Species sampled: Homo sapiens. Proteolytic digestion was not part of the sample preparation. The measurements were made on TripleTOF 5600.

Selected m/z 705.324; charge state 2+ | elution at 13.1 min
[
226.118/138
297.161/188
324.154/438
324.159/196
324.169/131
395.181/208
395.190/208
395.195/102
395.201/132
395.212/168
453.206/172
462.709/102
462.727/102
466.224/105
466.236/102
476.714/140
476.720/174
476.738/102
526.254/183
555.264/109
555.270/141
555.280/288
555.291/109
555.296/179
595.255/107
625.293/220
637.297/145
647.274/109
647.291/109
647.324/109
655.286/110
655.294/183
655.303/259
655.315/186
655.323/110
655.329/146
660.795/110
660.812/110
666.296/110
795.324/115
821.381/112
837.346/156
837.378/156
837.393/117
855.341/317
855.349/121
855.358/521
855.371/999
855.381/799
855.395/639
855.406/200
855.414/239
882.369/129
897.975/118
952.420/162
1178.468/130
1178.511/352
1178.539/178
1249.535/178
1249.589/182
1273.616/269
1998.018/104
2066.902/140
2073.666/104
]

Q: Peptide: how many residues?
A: It contains 15 residues.

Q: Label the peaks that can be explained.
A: b3 at 297.161 | int PPE at 324.154 | int PCPP at 395.181 | int PPEA at 395.190 | int PPEAA at 466.224 | b6 at 526.254 | y6 at 555.280 | int PCPPEA at 595.255 | b7-H2O at 637.297 | b7 at 655.303 | b9-H2O at 837.346 | b9 at 855.371 | b10 at 952.420 | b12 at 1178.511 | b13 at 1249.535

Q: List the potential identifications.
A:
#1 APQAGTEPCPPEAAA (near certain)

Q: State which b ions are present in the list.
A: b3, b6, b7, b9, b10, b12 and b13.

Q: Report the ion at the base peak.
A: The ion b9 gives the peak at m/z 855.371; it corresponds to the first 9 residues (APQAGTEPC), charge 1+.